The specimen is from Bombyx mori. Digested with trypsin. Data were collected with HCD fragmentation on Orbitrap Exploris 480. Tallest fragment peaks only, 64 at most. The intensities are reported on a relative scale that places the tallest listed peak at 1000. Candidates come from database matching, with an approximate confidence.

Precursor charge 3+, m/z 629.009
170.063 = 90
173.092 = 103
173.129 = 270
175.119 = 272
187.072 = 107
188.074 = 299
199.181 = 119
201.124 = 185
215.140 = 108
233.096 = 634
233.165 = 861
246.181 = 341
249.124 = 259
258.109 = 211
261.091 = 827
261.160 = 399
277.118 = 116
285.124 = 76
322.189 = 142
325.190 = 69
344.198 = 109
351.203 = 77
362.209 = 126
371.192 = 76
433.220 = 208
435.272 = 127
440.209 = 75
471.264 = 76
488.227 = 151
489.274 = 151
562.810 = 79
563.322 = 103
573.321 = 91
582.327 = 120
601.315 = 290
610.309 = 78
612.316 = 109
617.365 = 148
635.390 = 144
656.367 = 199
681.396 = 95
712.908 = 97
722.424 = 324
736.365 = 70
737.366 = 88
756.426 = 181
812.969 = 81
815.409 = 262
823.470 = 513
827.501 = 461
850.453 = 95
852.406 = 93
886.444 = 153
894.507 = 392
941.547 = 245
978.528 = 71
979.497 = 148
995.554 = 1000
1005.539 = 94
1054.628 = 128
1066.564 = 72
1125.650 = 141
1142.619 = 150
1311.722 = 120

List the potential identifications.
MEISLGEALNPIKQDVK (prob. 0.99)

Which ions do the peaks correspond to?
b2 = 261.09, a2 = 233.10, y7 = 827.50, y2 = 246.18, y8 = 941.55, GEA internal = 258.11, y12++ = 656.37, y14++ = 756.43, y4 = 489.27, y5 = 617.37, y9 = 1054.63, PIKQD internal = 582.33, y12 = 1311.72, y13++ = 712.91, PIKQDV internal = 681.40, y15++ = 812.97, LGEA internal = 371.19, LNP internal = 325.19
Likely co-fragmented peptide: IFTATSSIIFR (2+), giving y1 = 175.12, b2 = 261.16, y2 = 322.19, b3 = 362.21, y3 = 435.27, y5 = 635.39, y6 = 722.42, y7 = 823.47, y8 = 894.51, y9 = 995.55, y10 = 1142.62